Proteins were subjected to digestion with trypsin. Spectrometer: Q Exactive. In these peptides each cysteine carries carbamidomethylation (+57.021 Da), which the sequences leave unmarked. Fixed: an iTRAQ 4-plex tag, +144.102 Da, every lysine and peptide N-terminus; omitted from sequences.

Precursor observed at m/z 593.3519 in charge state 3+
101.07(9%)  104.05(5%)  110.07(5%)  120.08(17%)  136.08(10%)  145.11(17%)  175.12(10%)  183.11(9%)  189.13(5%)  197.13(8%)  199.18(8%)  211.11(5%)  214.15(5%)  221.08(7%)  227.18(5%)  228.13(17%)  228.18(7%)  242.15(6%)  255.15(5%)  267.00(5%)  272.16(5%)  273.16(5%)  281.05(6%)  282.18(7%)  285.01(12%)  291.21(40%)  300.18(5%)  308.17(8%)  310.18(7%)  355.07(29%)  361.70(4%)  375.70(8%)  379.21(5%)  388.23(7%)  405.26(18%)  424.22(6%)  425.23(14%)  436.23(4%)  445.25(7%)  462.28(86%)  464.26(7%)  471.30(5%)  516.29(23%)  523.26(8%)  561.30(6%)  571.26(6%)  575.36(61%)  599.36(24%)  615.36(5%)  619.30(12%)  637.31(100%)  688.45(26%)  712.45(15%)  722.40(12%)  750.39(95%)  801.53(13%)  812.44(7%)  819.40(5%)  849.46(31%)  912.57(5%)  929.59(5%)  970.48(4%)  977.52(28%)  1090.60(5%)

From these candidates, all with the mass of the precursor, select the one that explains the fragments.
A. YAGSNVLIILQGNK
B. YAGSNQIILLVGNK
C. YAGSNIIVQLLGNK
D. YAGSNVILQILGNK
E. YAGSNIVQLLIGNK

It is E, YAGSNIVQLLIGNK. Series b and y, matched ions: 10 for A, 8 for B, 12 for C, 13 for D and 16 for E.

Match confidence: very high
Ions assigned: 637.31 (b5), 750.39 (b6), 462.28 (y3), 575.36 (y4), 291.21 (y1), 849.46 (b7), 977.52 (b8), 688.45 (y5), 405.26 (y2), 145.11 (intact tag), 228.13 (int. NI), 801.53 (y6), 722.40 (a6), 619.30 (b5-H2O), 136.08 (immonium Y), 101.07 (immonium Q), 308.17 (b1), 199.18 (int. LL-CO), 523.26 (b4), 388.23 (y2-NH3), 445.25 (y3-NH3), 242.15 (int. QL), 912.57 (y7-NH3), 929.59 (y7), 1090.60 (b9), 214.15 (int. QL-CO), 227.18 (int. LL), 379.21 (b2), 436.23 (b3)